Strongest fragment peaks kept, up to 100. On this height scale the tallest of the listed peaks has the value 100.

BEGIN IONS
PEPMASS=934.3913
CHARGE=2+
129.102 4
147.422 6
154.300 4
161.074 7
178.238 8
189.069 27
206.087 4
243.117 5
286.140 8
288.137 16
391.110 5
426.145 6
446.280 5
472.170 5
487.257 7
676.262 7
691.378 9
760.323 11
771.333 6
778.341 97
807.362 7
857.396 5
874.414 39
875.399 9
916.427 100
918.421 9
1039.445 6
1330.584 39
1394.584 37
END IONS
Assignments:
y1-18 129.10
a2 161.07
b2 189.07
b3 288.14
y8 1039.45
y11-64 1330.58
y11 1394.58
Possible sequences:
1) GMVADPEEC[+57.0215]DM[+15.9949]EELVK (probable, 90%)
PTMs: carbamidomethylation on C9 and oxidation on M11
Formula: C75H122N18O31S3
Calculated mass: 1866.7686 Da
Precursor mass error: -0.3 ppm
Bonds covered: 4 of 15
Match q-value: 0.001
Protein's organism: Trichoplusia ni
Neutral mass: 1866.768 Da

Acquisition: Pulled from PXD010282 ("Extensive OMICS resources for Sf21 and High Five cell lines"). Species listed for the study: Spodoptera frugiperda and Trichoplusia ni. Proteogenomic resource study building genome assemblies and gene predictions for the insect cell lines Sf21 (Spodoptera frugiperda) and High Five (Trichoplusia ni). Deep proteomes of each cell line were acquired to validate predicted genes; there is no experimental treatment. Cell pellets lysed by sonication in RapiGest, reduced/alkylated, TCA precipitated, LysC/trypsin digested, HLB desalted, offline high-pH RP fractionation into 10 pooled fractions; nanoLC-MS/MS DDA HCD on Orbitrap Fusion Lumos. Sample details: strain: High Five; material: cells; extract: tryptic peptides, high pH reversed-phase prefractionated; method: MaxQuant Andromeda peak list, HCD FTMS. The proteins were cleaved with trypsin. The software merged each recognised isotope cluster into one peak at charge 1.